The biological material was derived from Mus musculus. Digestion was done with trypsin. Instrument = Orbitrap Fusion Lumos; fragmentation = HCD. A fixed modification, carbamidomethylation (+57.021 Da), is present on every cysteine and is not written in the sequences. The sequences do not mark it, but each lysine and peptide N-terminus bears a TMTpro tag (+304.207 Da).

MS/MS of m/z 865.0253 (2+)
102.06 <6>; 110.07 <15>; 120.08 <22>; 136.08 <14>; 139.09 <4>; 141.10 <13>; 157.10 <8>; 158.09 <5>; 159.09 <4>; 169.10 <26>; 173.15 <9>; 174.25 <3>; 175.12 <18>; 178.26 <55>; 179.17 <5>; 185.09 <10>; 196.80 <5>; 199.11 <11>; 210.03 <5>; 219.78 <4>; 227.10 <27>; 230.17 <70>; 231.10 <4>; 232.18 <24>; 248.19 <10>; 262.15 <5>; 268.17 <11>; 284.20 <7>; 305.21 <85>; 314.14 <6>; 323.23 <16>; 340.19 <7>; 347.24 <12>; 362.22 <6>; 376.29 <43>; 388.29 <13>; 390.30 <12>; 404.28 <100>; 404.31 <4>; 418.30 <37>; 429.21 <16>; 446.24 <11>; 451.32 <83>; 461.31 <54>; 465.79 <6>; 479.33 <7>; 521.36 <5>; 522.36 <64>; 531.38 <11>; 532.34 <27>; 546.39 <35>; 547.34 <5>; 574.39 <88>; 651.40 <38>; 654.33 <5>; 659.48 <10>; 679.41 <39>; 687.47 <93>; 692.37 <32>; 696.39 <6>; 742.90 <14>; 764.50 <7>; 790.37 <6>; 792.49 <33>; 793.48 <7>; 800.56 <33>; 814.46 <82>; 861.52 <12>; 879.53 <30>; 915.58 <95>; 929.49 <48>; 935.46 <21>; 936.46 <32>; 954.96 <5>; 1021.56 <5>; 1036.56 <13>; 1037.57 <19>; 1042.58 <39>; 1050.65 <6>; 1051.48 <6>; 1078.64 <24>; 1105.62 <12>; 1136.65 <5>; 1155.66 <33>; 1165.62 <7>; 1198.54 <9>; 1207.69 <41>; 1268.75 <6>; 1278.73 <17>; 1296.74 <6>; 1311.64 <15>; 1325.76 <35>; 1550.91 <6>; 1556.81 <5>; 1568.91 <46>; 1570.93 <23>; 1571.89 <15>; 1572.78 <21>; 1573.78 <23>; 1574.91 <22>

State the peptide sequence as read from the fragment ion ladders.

Given a precursor m/z of 865.0253 and a charge of 2+, the neutral mass equals 1728.036 Da.

y ladder, read from the C-terminal end, beginning with water plus a proton (19.018):
y1 451.32: +432.30 = K(+304.21)
y2 522.36: +71.04 = A
y3 651.40: +129.04 = E
y4 814.46: +163.06 = Y
y5 929.49: +115.03 = D
y6 1042.58: +113.09 = L/I
y7 1155.66: +113.08 = L/I
y8 1268.75: +113.09 = L/I
y9 1325.76: +57.01 = G
MH+ - last y ion: 403.28 = V with the terminal +304.21

b ladder, read from the N-terminal end, beginning with a proton (1.007):
b1 404.28: +403.27 = V with the terminal +304.21
b2 461.31: +57.03 = G
b3 574.39: +113.08 = L/I
b4 687.47: +113.08 = L/I
b5 800.56: +113.09 = L/I
b6 915.58: +115.02 = D
b7 1078.64: +163.06 = Y
b8 1207.69: +129.05 = E
b9 1278.73: +71.04 = A
From the final b ion to the full peptide (MH+, water subtracted): 432.30 = K(+304.21)

VGLLLDYEAK is the matched peptide, and its calculated mass is 1728.032 Da. Telling L from I takes more than these masses.

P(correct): 99%
Annotated peaks: imm. E at 102.06, imm. Y at 136.08, int GLL at 284.20, tag ion at 305.21, a1 at 376.29, b1 at 404.28, y1 at 451.32, b2 at 461.31, y2 at 522.36, a3 at 546.39, b3 at 574.39, y3 at 651.40, a4 at 659.48, b4 at 687.47, b5 at 800.56, y4 at 814.46, b6 at 915.58, y5 at 929.49, y6 at 1042.58, a7 at 1050.65, b7 at 1078.64, y7 at 1155.66, b8 at 1207.69, y8 at 1268.75, b9 at 1278.73, y9 at 1325.76